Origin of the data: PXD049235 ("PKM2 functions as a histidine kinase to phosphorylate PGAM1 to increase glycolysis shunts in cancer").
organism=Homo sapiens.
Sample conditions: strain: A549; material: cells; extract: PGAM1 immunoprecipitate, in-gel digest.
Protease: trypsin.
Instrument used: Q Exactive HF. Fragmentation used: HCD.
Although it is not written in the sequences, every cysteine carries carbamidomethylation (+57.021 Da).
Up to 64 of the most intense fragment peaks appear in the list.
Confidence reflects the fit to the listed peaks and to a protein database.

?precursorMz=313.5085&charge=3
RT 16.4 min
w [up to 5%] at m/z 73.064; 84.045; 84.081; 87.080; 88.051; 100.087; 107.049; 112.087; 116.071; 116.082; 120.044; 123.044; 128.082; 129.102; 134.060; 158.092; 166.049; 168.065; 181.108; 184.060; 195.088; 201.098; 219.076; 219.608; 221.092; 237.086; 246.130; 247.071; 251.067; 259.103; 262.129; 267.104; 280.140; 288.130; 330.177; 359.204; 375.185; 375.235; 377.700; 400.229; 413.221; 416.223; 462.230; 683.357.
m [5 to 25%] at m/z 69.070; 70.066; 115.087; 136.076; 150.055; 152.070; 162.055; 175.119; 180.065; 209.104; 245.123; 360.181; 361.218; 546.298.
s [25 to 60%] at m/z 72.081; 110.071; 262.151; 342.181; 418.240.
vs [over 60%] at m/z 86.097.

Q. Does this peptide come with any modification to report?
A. None.

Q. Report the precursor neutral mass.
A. That works out to 937.504 Da: (m/z − 1.00728) × 3.

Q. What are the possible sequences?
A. IAAHGNSLR (confidence 90%); alternatively IAAHGNLSR (confidence 5%)
The order of two neighbouring residues is in doubt.

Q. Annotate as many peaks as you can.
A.
86.097: Imm-L/I
110.071: Imm-H
342.181: y6++
175.119: y1
546.298: y5
209.104: internal AH
112.087: Imm-R-NH3
377.700: y7++
158.092: y1-NH3
280.140: internal AAH
683.357: y6
195.088: internal HG
375.235: y3
259.103: internal GNS
413.221: y8++
181.108: internal AH-CO

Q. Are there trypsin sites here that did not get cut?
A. Missed sites: 0.